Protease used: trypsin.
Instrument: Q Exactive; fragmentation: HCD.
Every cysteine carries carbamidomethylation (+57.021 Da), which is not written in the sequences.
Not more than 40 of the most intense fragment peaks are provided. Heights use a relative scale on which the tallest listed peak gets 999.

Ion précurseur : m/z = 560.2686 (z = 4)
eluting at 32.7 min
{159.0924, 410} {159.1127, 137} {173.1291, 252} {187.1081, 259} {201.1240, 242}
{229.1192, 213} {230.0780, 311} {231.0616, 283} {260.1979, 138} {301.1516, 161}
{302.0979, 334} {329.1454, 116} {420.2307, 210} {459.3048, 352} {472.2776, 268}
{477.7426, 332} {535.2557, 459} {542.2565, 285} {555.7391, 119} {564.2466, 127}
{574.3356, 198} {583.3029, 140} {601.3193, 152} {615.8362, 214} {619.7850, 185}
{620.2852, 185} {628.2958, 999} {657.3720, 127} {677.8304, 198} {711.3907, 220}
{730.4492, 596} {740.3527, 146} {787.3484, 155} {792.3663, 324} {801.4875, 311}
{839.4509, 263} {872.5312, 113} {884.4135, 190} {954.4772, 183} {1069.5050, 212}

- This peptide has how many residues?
  A total of 22 residues.

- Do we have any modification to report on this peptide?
  The answer is no.

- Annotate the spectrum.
  159.0924 imm W
201.1240 a2
229.1192 b2
230.0780 internal GGD
231.0616 internal DD
329.1454 internal EAQ
420.2307 y8++
459.3048 y4
477.7426 y9++
535.2557 y10++
542.2565 b6
574.3356 y5
619.7850 y11-NH3++
620.2852 y11-NH3++ isotope
628.2958 y11++
677.8304 y12++
711.3907 y6
792.3663 y15++
839.4509 y8
884.4135 b10
954.4772 y9
1069.5050 y10

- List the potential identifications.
  VEAQGGIGGDVWDDGAHDGVRK
Posterior probability: 99%
Next best: nothing close

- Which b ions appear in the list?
  b2, b6 and b10.

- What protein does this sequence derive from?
  Jacalin-related lectin 32 (JAL32, O04312, Arabidopsis thaliana), residues 5 to 26; number of other genes with the same peptide: 3.

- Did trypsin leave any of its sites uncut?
  Missed cleavage count: 1; located after R21.

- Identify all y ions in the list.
  y4, y5, y6, y8, y9, y10, y11, y12 and y15.